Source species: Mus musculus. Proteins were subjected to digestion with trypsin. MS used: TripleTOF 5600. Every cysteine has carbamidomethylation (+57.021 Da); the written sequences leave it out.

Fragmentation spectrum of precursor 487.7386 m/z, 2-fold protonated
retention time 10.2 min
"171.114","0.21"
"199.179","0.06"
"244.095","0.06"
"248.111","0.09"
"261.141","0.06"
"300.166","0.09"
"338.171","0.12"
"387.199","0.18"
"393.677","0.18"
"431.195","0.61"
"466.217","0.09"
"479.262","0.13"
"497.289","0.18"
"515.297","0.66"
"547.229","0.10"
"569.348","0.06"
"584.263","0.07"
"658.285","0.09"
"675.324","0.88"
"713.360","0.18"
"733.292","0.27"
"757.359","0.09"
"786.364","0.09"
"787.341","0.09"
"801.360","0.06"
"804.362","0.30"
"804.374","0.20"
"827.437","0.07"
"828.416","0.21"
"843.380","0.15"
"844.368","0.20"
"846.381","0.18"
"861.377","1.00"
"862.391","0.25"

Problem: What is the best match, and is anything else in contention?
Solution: LGECPRDK
Certainty: 0.99

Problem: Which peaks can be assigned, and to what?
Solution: 861.377 -> y7, 675.324 -> y5, 515.297 -> y4, 431.195 -> y7++, 804.362 -> y6, 171.114 -> b2, 844.368 -> y7-NH3, 393.677 -> y6-H2O++, 497.289 -> y4-H2O, 843.380 -> y7-H2O, 338.171 -> y5++, 658.285 -> y5-NH3, 786.364 -> y6-H2O, 787.341 -> y6-NH3

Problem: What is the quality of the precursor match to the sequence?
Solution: Compared with the calculated m/z (487.7398), the error amounts to -2.5 ppm.

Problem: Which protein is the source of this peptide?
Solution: Solute carrier organic anion transporter family member 1B2 (Slco1b2, Q9JJL3), residues 518 to 525.